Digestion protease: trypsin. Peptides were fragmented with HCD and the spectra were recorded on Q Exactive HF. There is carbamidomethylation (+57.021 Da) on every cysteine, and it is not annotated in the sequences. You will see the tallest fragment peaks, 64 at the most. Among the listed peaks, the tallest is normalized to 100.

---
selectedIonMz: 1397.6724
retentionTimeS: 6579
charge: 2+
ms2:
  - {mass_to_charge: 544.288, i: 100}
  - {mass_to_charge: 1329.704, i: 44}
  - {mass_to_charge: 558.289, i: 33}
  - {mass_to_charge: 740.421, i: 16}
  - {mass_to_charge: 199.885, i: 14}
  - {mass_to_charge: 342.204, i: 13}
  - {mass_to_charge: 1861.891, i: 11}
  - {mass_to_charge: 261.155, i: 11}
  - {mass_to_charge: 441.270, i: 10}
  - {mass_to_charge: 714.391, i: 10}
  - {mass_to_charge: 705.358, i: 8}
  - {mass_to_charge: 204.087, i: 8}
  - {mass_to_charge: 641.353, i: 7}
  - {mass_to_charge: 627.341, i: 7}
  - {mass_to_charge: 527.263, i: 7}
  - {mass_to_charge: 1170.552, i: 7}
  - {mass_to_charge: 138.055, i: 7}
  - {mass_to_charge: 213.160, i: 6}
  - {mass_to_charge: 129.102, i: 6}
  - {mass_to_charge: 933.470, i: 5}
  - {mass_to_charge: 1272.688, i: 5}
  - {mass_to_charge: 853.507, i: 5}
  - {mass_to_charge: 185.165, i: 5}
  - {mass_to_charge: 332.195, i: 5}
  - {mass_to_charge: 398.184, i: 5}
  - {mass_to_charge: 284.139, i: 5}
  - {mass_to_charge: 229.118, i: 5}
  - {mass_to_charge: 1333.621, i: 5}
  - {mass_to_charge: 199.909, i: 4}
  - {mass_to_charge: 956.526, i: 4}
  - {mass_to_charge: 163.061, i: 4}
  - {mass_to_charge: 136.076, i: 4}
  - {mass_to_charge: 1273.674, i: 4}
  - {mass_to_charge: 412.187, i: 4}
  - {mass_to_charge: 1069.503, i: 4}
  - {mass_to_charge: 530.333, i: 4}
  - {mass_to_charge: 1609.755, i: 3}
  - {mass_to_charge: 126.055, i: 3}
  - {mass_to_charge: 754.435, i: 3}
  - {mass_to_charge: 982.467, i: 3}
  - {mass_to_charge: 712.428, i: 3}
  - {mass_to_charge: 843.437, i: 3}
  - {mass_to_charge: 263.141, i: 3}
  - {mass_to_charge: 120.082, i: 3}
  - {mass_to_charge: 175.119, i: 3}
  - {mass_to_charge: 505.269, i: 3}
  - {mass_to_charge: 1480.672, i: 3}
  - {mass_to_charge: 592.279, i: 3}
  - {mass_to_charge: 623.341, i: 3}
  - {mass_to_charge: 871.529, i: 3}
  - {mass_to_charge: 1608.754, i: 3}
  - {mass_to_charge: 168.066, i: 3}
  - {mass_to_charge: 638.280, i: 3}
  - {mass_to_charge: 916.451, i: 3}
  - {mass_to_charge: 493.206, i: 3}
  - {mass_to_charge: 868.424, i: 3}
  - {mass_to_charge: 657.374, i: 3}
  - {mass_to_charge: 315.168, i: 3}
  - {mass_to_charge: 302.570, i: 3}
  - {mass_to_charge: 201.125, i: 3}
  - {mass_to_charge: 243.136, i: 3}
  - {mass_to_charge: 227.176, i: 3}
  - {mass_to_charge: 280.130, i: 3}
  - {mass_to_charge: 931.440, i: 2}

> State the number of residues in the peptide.
Length: 24 residues.

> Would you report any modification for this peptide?
No reportable modification.

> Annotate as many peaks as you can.
332.20 y_3, 558.29 y_5, 705.36 y_6, 868.42 y_7, 982.47 y_8, 1069.50 y_9, 1170.55 y_10, 1333.62 y_11, 1480.67 y_12, 1608.75 y_13, 1861.89 y_16, 931.44 y_16++, 213.16 b_2, 342.20 b_3, 441.27 b_4, 933.47 b_8, 129.10 y_1-H2O, 201.13 y_2-NH3, 315.17 y_3-NH3, 916.45 b_8-NH3, 185.17 a_2, 412.19 int(FYT), 493.21 int(YSNQ), 505.27 int(LEVY), 120.08 F immonium, 136.08 Y immonium, 1609.76 y_13 iso1

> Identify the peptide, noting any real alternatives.
VLEVYSNQPGVQFYTSNYFPENAK
Confidence: 0.99

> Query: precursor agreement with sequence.
The computed m/z is 1397.6716; the error is therefore +0.6 ppm.